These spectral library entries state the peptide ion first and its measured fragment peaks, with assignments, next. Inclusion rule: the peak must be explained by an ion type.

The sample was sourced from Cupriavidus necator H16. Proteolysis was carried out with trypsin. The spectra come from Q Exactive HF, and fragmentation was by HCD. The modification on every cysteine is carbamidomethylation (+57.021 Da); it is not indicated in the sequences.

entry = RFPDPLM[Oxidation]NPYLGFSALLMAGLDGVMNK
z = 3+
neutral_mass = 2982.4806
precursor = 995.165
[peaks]
261.156|23.5 = y(2)
392.196|39.7 = y(3)
516.256|30.7 = b(4)
548.286|34.2 = y(5)
624.298|19.0 = b(10) 2+
663.312|25.7 = y(6)
680.839|23.3 = b(11) 2+
709.351|30.3 = b(12) 2+
776.399|17.6 = y(7)
782.885|27.7 = b(13) 2+
817.395|21.5 = b(14)-H2O 2+
833.418|100.0 = y(8)
852.914|38.0 = b(15)-H2O 2+
861.920|25.0 = b(15) 2+
873.428|15.8 = b(7)
904.453|74.6 = y(9)
918.461|40.2 = b(16) 2+
975.003|22.0 = b(17) 2+
987.472|30.7 = b(8)
1035.496|72.7 = y(10)
1148.581|50.4 = y(11)
1247.589|22.8 = b(10)
1261.670|20.2 = y(12)
1332.696|16.3 = y(13)
1360.672|20.5 = b(11)
1417.690|16.6 = b(12)
1419.729|13.8 = y(14)
Assignment confidence: near certain